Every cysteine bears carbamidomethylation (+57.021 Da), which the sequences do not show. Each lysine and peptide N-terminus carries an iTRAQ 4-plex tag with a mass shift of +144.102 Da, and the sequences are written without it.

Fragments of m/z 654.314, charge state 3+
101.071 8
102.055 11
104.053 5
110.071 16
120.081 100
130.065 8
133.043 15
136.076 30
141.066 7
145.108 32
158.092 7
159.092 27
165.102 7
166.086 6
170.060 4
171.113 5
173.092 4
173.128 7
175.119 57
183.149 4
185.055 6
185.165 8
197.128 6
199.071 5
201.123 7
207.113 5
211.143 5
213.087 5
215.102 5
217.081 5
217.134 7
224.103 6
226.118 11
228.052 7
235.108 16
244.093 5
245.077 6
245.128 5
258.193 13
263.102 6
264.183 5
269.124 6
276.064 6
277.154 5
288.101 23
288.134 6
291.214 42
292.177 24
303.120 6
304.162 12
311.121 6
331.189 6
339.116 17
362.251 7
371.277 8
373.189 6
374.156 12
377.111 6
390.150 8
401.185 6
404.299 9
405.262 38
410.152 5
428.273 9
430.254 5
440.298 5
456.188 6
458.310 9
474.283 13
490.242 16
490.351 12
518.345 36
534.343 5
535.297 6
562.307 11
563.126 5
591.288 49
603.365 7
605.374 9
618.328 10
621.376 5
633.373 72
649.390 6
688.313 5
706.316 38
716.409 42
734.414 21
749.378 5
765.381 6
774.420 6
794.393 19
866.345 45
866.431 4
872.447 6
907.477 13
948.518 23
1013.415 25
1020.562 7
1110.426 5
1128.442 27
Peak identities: [(175.119, "y1"), (304.162, "y2"), (490.242, "y3"), (591.288, "y4"), (706.316, "y5"), (866.345, "y6"), (1013.415, "y7"), (1128.442, "y8"), (292.177, "b1"), (405.262, "b2"), (518.345, "b3"), (633.373, "b4"), (734.414, "b5"), (948.518, "b7"), (158.092, "y1-NH3"), (1110.426, "y8-H2O"), (716.409, "b5-H2O"), (264.183, "a1"), (490.351, "a3"), (605.374, "a4"), (173.128, "internal TV-CO"), (199.071, "internal DT-H2O"), (201.123, "internal TV"), (215.102, "internal VD"), (217.081, "internal DT"), (235.108, "internal DF-CO"), (263.102, "internal DF"), (276.064, "internal CD"), (288.134, "internal TW"), (377.111, "internal CDT"), (102.055, "imm. E"), (120.081, "imm. F"), (133.043, "imm. C(cam)"), (159.092, "imm. W"), (145.108, "tag ion")]
Sequences that fit:
* FLLDTVDFCDTWER (99%)
Formula: C86[13C]3H129N20[15N]O27S | Bonds covered: 13 of 13 | Stretches of unproven order: none

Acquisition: The origin of the sample is Mus musculus. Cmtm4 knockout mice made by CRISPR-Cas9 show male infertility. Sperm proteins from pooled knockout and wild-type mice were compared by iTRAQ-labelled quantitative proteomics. Recorded for this sample: material: sperm; itraq mix: Cmtm4 knockout and wild type. Proteins were proteolysed with trypsin. The instrument used was Q Exactive.